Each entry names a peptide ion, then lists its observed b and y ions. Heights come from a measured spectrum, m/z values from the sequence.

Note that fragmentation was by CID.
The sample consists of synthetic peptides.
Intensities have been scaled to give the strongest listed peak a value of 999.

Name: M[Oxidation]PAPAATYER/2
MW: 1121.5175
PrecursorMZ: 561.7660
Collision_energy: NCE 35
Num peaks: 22
175.119 11 y1
245.095 263 b2
304.162 22 y2
316.133 222 b3
320.158 1 y5++
355.677 3 y6++
404.203 135 y7++
413.185 7 b4
439.722 243 y8++
467.225 25 y3
484.222 18 b5
488.248 30 y9++
555.260 4 b6
568.273 44 y4
639.310 66 y5
656.307 4 b7
710.347 55 y6
807.400 999 y7
819.371 4 b8
878.437 155 y8
948.413 12 b9
975.489 44 y9

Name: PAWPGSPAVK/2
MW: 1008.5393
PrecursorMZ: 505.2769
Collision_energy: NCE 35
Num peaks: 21
147.113 3 y1
169.097 92 b2
246.181 3 y2
251.155 1 y5++
317.218 2 y3
328.192 11 y7++
355.176 398 b3
414.271 20 y4
421.232 276 y8++
452.229 24 b4
456.751 1 y9++
501.303 1 y5
509.251 6 b5
558.325 47 y6
596.283 11 b6
655.377 999 y7
693.336 5 b7
764.373 9 b8
841.457 230 y8
863.441 21 b9
912.494 37 y9

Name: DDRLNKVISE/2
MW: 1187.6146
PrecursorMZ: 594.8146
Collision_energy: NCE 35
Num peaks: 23
231.061 3 b2
235.092 217 y2
307.648 2 b5++
348.177 87 y3
371.696 31 b6++
387.162 41 b3
421.230 221 b7++
447.245 51 y4
477.772 458 b8++
479.788 412 y8++
500.246 53 b4
521.288 91 b9++
537.301 999 y9++
575.340 31 y5
614.289 175 b5
689.383 16 y6
742.384 303 b6
802.467 21 y7
841.453 356 b7
954.537 316 b8
958.568 6 y8
1041.569 8 b9
1073.595 1 y9

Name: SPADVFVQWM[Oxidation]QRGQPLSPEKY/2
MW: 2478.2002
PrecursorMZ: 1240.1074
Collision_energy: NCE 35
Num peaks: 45
371.156 14 b4
439.219 21 y3
470.225 40 b5
536.271 434 y4
617.293 68 b6
623.304 319 y5
651.844 10 y11++
716.361 74 b7
725.361 8 y12++
731.351 15 b12++
736.388 17 y6
818.401 8 y13++
823.891 38 b14++
833.440 999 y7
844.420 67 b8
872.417 24 b15++
882.430 175 y14++
928.959 41 b16++
931.965 83 y15++
961.499 56 y8
972.475 32 b17++
1005.499 156 y16++
1018.520 228 y9
1021.002 23 b18++
1030.499 95 b9
1055.033 781 y17++
1085.523 142 b19++
1112.546 153 y18++
1148.065 189 y19++
1149.570 209 b20++
1174.621 159 y10
1177.535 59 b10
1196.591 96 y20++
1302.680 98 y11
1305.593 32 b11
1449.715 129 y12
1461.694 113 b12
1518.716 76 b13
1635.795 165 y13
1646.774 951 b14
1743.827 16 b15
1763.853 160 y14
1856.911 316 b16
1862.922 128 y15
1943.943 461 b17